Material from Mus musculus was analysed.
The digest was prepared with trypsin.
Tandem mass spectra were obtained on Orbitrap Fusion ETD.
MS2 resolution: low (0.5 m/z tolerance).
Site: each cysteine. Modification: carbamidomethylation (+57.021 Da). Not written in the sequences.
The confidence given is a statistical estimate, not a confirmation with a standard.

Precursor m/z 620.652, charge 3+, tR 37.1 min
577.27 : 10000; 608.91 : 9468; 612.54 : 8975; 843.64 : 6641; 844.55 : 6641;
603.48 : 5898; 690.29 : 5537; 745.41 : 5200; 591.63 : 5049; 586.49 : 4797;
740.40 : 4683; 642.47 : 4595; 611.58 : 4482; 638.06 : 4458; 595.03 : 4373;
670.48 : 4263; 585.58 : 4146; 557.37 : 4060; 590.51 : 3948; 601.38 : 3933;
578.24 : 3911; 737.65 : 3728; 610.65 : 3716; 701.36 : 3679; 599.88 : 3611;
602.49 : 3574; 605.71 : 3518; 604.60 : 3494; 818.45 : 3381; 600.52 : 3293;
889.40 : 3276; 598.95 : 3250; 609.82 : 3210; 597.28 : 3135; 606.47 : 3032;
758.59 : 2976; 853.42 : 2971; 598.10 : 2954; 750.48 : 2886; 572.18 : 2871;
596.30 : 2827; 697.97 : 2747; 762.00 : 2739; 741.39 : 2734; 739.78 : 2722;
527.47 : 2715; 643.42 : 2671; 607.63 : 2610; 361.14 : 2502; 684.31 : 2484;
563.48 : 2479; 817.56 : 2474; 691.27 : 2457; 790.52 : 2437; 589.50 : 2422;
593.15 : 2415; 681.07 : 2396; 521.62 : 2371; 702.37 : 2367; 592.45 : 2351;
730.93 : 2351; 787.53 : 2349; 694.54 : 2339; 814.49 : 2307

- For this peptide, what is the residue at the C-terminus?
  Arginine (R).

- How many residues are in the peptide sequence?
  A total of 16 residues.

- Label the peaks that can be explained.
  361.14 y2, 577.27 y4, 690.29 y5, 818.45 y6, 889.40 y7, 603.48 y10++, 527.47 b5, 521.62 b10++, 642.47 b12++, 750.48 b14++, 843.64 b15++, 578.24 y4 iso1, 691.27 y5 iso1

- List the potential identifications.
  - AGRELQSTQAQLSEWR (prob. 0.99)